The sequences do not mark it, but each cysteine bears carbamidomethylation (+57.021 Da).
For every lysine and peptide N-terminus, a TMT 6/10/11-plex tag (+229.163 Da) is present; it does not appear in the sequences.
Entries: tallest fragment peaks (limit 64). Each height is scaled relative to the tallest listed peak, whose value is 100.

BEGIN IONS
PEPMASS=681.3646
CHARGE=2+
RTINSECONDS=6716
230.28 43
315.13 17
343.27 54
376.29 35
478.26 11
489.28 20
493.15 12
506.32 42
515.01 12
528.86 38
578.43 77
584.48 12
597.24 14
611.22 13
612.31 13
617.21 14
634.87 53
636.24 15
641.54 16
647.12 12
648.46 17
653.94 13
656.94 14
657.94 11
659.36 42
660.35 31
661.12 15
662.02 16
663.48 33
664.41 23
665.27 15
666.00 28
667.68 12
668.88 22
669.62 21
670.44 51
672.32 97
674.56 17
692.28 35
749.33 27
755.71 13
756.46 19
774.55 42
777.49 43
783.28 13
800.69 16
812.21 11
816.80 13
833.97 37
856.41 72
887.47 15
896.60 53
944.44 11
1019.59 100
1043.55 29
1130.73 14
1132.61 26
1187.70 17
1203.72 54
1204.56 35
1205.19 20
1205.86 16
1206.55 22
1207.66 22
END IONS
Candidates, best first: {"LYWGFFSGR": 0.99}
Molecular formula: C65[13C]4H93N14[15N]O14
Calculated mass: 1360.7131 Da
Mass error: +1.1 ppm
Backbone bonds with an ion: 8 of 8
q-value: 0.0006
Protein match: Beta-1,3-galactosyltransferase 6 (B3GALT6, Q96L58)
Species: Homo sapiens
Precursor neutral mass: 1360.715 Da
Assigned peaks: [(1019.59, "y8"), (672.32, "prec-18^2+"), (856.41, "y7"), (343.27, "b1"), (896.60, "b5"), (670.44, "y6"), (506.32, "b2"), (692.28, "b3"), (1043.55, "b6"), (749.33, "b4"), (1187.70, "b8"), (315.13, "a1"), (674.56, "b3-18"), (1130.73, "b7"), (478.26, "a2")]

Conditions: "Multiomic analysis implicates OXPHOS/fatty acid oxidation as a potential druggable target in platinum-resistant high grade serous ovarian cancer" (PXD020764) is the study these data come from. Taxon: Homo sapiens. Paired high grade serous ovarian cancer cell lines taken from three patients before and after acquiring platinum resistance were treated with carboplatin (8 and 24 hours) or vehicle, in biological triplicate, and profiled by multiomics to find pathways linked to resistance. These runs are the acetylome of the cell lines, multiplexed as six TMT-10plex groups, each with a pooled bridge channel. Cell lysates digested, acetyl-lysine peptides enriched with an antibody, TMT-10plex labelled with a pooled bridge channel, analysed by LC-MS/MS on an Orbitrap Fusion. Sample details: material: cells; health: high grade serous ovarian cancer; extract: acetyl-lysine peptide enrichment (acetylome); multiplexed conditions: cell line pairs (platinum-sensitive and resistant), carboplatin 8 h, 24 h or vehicle, plus bridge channel. The proteins underwent trypsin digestion. The spectra come from Orbitrap Fusion, and fragmentation was by CID. Expect fragment mass errors of up to 0.5 m/z.